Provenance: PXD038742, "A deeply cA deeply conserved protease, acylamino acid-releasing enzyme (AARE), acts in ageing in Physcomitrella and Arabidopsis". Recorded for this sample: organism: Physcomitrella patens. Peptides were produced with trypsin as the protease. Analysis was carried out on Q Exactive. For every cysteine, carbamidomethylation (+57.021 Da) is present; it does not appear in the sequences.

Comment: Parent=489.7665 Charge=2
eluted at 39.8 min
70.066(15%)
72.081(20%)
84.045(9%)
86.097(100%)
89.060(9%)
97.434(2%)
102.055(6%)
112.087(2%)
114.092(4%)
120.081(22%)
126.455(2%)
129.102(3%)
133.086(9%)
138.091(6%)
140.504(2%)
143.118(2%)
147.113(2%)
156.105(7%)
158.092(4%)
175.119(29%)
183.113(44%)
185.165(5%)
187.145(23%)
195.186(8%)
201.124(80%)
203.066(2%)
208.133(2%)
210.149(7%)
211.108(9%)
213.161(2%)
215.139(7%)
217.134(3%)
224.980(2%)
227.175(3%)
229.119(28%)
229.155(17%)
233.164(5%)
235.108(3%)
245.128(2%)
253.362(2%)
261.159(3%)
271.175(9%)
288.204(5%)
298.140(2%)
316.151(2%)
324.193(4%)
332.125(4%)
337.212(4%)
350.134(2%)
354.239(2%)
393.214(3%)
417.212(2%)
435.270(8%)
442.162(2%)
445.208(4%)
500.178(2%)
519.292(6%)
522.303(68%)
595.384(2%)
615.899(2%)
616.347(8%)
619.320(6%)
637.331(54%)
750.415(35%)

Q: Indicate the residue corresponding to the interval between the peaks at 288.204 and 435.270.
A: It works out to 147.066, which fits phenylalanine (F) (residue mass 147.068).

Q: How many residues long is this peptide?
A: Residues: 8.

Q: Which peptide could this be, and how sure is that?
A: EVLDSFLR [0.99]

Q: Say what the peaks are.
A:
ion	m/z
immonium L/I	86.097
a2	201.124
y4	522.303
y5	637.331
y6	750.415
y1	175.119
b2	229.119
immonium F	120.081
immonium V	72.081
b2-H2O	211.108
y2-NH3	271.175
immonium E-H2O	84.045
y3	435.270
y5-H2O	619.320
a1	102.055
int. VL-CO	185.165
y2	288.204
int. FL-CO	233.164
int. DSF-H2O	332.125
y1-NH3	158.092
b3-H2O	324.193
int. SF	235.108
int. FL	261.159
int. DS	203.066
int. LDS-H2O	298.140
int. DSF	350.134
immonium R-NH3	112.087
int. LDS	316.151
int. VL	213.161